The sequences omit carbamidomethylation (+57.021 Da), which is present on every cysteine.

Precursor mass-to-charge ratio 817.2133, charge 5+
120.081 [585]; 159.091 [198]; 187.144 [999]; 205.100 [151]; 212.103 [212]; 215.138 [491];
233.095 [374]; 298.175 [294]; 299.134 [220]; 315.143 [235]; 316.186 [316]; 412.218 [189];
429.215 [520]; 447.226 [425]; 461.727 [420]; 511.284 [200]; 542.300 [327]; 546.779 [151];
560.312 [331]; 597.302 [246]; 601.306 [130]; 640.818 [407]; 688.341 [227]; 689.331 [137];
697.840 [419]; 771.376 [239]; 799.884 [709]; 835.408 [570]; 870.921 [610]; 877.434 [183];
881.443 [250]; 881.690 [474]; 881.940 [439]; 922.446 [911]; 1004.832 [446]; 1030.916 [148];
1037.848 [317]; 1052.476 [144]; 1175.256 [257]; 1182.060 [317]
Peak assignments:
Imm-F: 120.08
a(2): 187.14
internal TM-CO: 205.10
internal PN: 212.10
b(2): 215.14
internal TM: 233.10
b(3)-H2O: 298.18
internal PNS: 299.13
b(3): 316.19
internal IPNS: 412.22
b(4)-H2O: 429.22
b(4): 447.23
y(8)++: 461.73
internal PNSLV: 511.28
b(5)-H2O: 542.30
y(10)++: 546.78
b(5): 560.31
y(11)++: 597.30
y(5): 601.31
y(12)++: 640.82
y(6): 688.34
y(13)-NH3++: 689.33
y(13)++: 697.84
y(14)++: 771.38
y(15)++: 799.88
y(16)++: 835.41
y(17)++: 870.92
y(8): 922.45
y(28)+++: 1004.83
y(29)+++: 1037.85
y(22)++: 1182.06
Putative IDs: {"TITMIPNSLVGLQTLHPYNTFAAGFNSTGLPHSHSTTR": "90%"}
Modified residues: none; Elemental formula: C181H281N51O55S; Calculated monoisotopic mass: 4081.0480 Da; Precursor error: -4.4 ppm; Intensity explained: 84%; Bond coverage: 18 of 37; Source protein: Neuroligin-3 (NLGN3, Q9NZ94); Species: Homo sapiens; Observed mass: 4081.030 Da; Order taken from the database: T1-I2, P6-L9, G11-H16, P17-F21, G29-L30, P31-H32, H34-R38

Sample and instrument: Sample from Homo sapiens. The data were collected using HCD fragmentation.